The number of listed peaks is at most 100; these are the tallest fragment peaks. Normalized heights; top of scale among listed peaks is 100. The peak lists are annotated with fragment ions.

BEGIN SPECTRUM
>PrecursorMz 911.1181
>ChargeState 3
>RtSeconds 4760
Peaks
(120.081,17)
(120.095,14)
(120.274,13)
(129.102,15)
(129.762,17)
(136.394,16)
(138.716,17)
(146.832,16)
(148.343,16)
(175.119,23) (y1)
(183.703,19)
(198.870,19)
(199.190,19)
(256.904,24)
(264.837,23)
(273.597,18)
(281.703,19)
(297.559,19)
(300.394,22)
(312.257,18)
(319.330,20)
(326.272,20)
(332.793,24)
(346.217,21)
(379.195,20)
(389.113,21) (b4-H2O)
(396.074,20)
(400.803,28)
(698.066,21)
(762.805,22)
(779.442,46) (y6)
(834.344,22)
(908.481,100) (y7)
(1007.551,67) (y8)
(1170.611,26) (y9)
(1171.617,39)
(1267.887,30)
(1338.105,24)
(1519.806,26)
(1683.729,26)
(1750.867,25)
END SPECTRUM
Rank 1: DGSM[Oxidation]IGLNKDILC[Carbamidomethyl]QYVEYITNIR
Estimated confidence: toss-up, 60%
Next best: other (toss-up, 40%)
Neutral mass: 2730.332 Da

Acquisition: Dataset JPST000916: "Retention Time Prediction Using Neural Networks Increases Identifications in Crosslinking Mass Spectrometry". This one is from Escherichia coli. Recorded for this sample: material: Fanconi anaemia monoubiquitin ligase complex; extract: SCX fractionation; fraction: SCX 25 to 28. Proteolytic enzyme: trypsin. The measurements were made on Q Exactive.